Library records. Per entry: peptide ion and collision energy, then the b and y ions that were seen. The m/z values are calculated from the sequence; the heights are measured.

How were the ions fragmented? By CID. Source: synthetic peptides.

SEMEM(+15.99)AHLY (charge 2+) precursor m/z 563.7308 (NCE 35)
182.081 5 y1+
217.082 41 b2+
252.134 1 y4++
295.165 6 y2+
325.652 1 y5++
348.122 7 b3+
390.173 1 y6++
416.652 2 b7++
432.224 17 y3+
455.694 87 y7++
473.194 15 b8++
477.165 9 b4+
503.261 17 y4+
520.215 4 y8++
624.200 7 b5+
650.297 27 y5+
695.237 6 b6+
779.339 51 y6+
832.296 8 b7+
910.380 100 y7+
945.380 11 b8+
1039.422 1 y8+

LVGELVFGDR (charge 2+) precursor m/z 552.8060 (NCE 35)
175.119 4 y1+
213.160 17 b2+
270.181 3 b3+
290.146 3 y2+
297.156 1 y5++
347.167 18 y3+
399.224 15 b4+
418.219 1 y7++
446.730 4 y8++
494.236 44 y4+
496.264 6 y9++
512.308 23 b5+
593.304 38 y5+
611.376 22 b6+
706.388 28 y6+
758.445 15 b7+
815.466 4 b8+
835.431 4 y7+
892.452 100 y8+
930.493 4 b9+
991.521 2 y9+

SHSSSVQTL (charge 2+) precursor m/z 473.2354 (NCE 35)
200.085 1 b4++
225.098 2 b2+
233.150 64 y2+
293.135 1 b6++
312.130 1 b3+
357.164 2 b7++
361.208 18 y3+
399.162 21 b4+
407.688 84 b8++
460.277 2 y4+
486.194 2 b5+
547.309 1 y5+
585.263 21 b6+
634.341 1 y6+
713.321 100 b7+
721.373 2 y7+
814.369 36 b8+

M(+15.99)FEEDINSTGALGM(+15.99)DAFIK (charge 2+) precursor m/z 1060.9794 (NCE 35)
407.265 10 y3+
424.154 6 b3+
478.302 8 y4+
491.257 1 y9++
553.196 9 b4+
570.292 1 y11++
593.329 10 y5+
668.223 18 b5+
727.371 1 y14++
740.365 9 y6+
781.307 30 b6+
784.885 2 y15++
797.386 100 y7+
849.406 1 y16++
895.350 25 b7+
910.470 59 y8+
913.927 10 y17++
981.507 23 y9+
982.382 12 b8+
987.462 1 y18++
1038.529 88 y10+
1083.430 12 b9+
1139.577 50 y11+
1140.451 10 b10+
1211.489 17 b11+
1226.609 52 y12+
1324.573 41 b12+
1340.651 89 y13+
1381.594 6 b13+
1453.736 19 y14+
1528.629 7 b14+
1568.762 20 y15+
1643.656 8 b15+
1697.805 18 y16+
1714.693 12 b16+
1826.848 6 y17+
1861.762 11 b17+
1973.916 1 y18+
1974.846 12 b18+